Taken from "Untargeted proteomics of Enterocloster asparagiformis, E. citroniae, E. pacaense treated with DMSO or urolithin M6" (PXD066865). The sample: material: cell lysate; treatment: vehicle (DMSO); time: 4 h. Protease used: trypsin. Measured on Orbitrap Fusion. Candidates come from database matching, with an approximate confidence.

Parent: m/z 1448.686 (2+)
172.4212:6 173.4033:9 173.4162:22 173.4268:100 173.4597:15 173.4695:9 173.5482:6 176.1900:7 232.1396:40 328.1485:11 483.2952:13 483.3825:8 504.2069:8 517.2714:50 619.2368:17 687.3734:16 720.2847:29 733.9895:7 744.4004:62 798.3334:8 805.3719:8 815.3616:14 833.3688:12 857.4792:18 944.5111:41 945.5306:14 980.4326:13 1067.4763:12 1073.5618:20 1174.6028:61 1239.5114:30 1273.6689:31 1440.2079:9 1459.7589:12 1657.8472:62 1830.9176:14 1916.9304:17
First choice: TPEYNDLFSGDPTWVTESIGGIGIDGR (0.99)
Modifications: none; Elemental formula: C128H190N32O45; Calculated monoisotopic mass: 2895.3563 Da; Backbone bonds with an ion: 16 of 26; Measured neutral mass: 2895.357 Da
Annotated peaks: y2 232.1396; b3 328.1485; PEYN internal 504.2069; y5 517.2714; PEYND internal 619.2368; y7 687.3734; b6 720.2847; y8 744.4004; a7 805.3719; b7-H2O 815.3616; b7 833.3688; y9 857.4792; y10 944.5111; b8 980.4326; b9 1067.4763; y11 1073.5618; y12 1174.6028; b11 1239.5114; y13 1273.6689; y14 1459.7589; y16 1657.8472; y19 1916.9304